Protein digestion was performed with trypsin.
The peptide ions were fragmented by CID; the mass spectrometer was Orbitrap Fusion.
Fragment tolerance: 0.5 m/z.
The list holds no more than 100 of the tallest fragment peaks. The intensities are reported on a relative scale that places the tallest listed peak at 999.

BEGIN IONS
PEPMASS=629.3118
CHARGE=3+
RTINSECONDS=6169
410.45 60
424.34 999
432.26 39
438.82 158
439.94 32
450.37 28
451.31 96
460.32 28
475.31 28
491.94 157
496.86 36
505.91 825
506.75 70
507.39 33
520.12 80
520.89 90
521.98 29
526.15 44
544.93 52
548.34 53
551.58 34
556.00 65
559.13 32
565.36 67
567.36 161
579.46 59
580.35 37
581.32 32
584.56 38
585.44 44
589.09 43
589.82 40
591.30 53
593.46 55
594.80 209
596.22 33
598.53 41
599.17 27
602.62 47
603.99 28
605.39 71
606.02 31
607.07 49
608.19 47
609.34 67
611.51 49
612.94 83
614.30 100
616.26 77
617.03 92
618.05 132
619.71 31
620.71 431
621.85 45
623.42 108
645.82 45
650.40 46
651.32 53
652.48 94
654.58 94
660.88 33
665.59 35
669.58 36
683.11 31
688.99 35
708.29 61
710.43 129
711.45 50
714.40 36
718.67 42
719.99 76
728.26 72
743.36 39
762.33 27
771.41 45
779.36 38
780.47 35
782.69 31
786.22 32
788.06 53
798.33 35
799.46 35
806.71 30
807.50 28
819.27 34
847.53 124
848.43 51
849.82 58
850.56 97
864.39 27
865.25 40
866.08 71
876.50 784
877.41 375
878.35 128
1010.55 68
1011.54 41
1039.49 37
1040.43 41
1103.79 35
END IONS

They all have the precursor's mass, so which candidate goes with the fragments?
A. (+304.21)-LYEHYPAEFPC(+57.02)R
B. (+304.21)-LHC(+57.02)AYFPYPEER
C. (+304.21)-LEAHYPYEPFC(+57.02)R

A

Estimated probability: 99%
Interpreted peaks: 424.34: b4++, 432.26: y3+, 438.82: y7++, 505.91: b5++, 520.12: y8++, 623.42: parent-H2O+++, 654.58: b8++, 708.29: y5+, 710.43: b3+, 711.45: b3+ iso1, 779.36: y6+, 847.53: b4+, 848.43: b4+ iso1, 876.50: y7+, 877.41: y7+ iso1, 1010.55: b5+, 1011.54: b5+ iso1, 1039.49: y8+